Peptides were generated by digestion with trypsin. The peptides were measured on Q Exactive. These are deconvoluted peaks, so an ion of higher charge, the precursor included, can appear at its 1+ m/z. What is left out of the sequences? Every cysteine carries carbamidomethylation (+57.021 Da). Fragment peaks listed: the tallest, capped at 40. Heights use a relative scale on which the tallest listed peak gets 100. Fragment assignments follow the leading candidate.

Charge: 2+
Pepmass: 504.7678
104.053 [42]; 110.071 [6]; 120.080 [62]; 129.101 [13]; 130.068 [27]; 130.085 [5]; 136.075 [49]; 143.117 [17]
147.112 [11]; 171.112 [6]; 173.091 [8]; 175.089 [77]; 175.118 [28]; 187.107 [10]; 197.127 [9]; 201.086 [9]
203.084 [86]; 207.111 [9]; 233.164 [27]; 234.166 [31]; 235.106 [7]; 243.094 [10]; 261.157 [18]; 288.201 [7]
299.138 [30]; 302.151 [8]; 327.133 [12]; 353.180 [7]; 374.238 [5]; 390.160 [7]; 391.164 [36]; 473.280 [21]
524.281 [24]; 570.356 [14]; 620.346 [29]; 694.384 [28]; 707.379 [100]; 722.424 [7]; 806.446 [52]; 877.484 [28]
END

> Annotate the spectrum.
y1	175.118
y2	288.201
y4	473.280
y5	620.346
y6	707.379
y7	806.446
y8	877.484
b2	203.084
b3	302.151
a2	175.089
internal AV-CO	143.117
internal AV	171.112
internal VS	187.107
internal SF-CO	207.111
internal SF	235.106
M immonium	104.053
F immonium	120.080

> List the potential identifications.
MAVSFANLR (confident)

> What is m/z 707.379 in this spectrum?
Ion y6 is the peak at m/z 707.379: the last 6 residues (SFANLR), charge 1+.

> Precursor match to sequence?
The theoretical m/z is 504.7684, which gives an error of -1.2 ppm.

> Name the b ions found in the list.
b2 and b3.